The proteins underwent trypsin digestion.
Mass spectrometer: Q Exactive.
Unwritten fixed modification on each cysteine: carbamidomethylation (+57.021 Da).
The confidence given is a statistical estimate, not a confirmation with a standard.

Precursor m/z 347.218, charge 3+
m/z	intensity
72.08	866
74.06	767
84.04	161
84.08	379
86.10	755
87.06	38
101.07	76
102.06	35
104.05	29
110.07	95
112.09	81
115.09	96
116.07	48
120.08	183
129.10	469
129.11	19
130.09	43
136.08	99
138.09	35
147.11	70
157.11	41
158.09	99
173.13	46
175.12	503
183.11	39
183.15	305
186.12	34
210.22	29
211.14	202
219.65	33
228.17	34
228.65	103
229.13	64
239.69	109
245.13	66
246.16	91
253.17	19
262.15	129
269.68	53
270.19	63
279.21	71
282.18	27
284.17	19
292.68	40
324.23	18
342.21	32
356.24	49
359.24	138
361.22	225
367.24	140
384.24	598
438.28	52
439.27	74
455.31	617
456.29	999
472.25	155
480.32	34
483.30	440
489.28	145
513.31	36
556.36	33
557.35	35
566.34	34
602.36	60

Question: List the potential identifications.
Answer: RLNVTPLAR [0.99]

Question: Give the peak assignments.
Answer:
ion	m/z
y1	175.12
y2	246.16
y3	359.24
y4	456.29
y4²⁺	228.65
y5	557.35
b2	270.19
b3	384.24
b4	483.30
b5²⁺	292.68
y1-H2O	157.11
y1-NH3	158.09
y2-NH3	229.13
y3-NH3	342.21
y4-H2O	438.28
y4-NH3	439.27
b2-NH3	253.17
b5-H2O	566.34
b5-NH3²⁺	284.17
a1	129.11
a3	356.24
a4	455.31
PL-CO internal	183.15
PL internal	211.14
PLA internal	282.18
imm. V	72.08
imm. T	74.06
imm. L/I	86.10
imm. N	87.06
imm. R-NH3	112.09

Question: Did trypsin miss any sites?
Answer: The count is 1, after R1.

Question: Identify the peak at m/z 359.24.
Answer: m/z 359.24 is identified as y3, representing the last 3 residues (LAR), charge 1+.